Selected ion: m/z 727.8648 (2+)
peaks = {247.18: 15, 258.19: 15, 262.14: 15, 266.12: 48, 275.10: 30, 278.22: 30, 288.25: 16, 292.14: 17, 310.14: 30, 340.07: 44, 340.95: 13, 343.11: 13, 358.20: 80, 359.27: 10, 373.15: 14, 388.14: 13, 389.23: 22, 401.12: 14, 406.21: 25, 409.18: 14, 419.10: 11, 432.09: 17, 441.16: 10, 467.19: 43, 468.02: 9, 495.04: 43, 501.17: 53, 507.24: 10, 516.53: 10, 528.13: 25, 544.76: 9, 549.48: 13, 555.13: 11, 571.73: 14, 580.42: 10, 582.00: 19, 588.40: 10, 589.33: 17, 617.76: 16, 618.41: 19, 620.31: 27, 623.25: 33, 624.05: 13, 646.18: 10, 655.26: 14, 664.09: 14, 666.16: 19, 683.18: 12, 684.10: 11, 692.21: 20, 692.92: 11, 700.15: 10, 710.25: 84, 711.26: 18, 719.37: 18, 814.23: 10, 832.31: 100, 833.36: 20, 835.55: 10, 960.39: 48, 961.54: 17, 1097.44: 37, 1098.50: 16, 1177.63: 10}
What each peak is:
278.22: y2
406.21: y3
507.24: y4
620.31: y5
832.31: y7
960.39: y8
1097.44: y9
549.48: y9 2+
617.76: y10 2+
358.20: b3
495.04: b4
623.25: b5
1177.63: b10
388.14: y3-H2O
389.23: y3-NH3
340.07: b3-H2O
467.19: a4
359.27: b3 13C
624.05: b5 13C
833.36: y7 13C
961.54: y8 13C
1098.50: y9 13C
Plausible peptides:
* GYHHKPDLTQMK - very high
Modifications: none
Formula: C64H99N19O18S
Calculated mass: 1453.7136 Da
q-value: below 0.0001
Protein match: Plipastatin synthase subunit A (ppsA, P39845)
Stretches of unproven order: G1-Y2, P6-D7, M11-K12

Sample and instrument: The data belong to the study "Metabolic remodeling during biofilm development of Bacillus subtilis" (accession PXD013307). Biological source: Bacillus subtilis subsp. subtilis NCIB 3610 = ATCC 6051 = DSM 10. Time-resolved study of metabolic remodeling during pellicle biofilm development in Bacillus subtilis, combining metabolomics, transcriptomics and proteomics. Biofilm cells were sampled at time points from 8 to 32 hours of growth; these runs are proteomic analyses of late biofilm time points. Sample details: strain: NCIB 3610; material: pellicle biofilm cells; time: 28 h. Protein digestion was performed with trypsin. The method of fragmentation was HCD. Fragment masses are of low resolution, good to about 0.5 m/z.